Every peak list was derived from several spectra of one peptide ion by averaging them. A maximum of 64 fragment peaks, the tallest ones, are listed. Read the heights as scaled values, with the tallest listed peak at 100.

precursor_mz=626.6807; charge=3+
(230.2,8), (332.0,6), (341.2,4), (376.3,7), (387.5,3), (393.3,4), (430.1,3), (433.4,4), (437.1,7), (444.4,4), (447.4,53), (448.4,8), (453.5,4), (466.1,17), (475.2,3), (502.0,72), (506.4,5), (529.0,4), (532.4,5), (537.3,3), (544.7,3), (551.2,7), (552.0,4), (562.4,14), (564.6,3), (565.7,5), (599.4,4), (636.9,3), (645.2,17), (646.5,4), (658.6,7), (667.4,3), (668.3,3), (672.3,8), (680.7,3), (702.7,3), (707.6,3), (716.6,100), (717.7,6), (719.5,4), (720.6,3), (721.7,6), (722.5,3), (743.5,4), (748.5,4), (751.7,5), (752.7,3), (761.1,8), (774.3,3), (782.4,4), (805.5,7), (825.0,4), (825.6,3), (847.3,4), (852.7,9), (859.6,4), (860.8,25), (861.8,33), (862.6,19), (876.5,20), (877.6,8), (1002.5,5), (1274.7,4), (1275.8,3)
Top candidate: [TMT6plex]-YIRPQDAGWDAK[TMT6plex]
Confidence: secure
Mods: a TMT 6/10/11-plex tag on the N-terminus and a TMT 6/10/11-plex tag on K12 | Theoretical neutral mass: 1877.0201 Da | Explained intensity: 50% | Bonds covered: 9 of 11 | Residues the ladder does not order: R3-Q5
Fragment matches: 716.6 -> b10^2+, 502.0 -> b6^2+, 447.4 -> y2, 876.5 -> y6, 562.4 -> y3, 448.4 -> y2 M+1, 877.6 -> y6 M+1, 376.3 -> y1, 805.5 -> y5, 506.4 -> b2, 1002.5 -> b6, 393.3 -> b1, 444.4 -> b5^2+, 748.5 -> y4

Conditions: Organism of origin: Zea mays. MS2 fragmentation method: CID. Fragment m/z values are accurate only to about 0.5.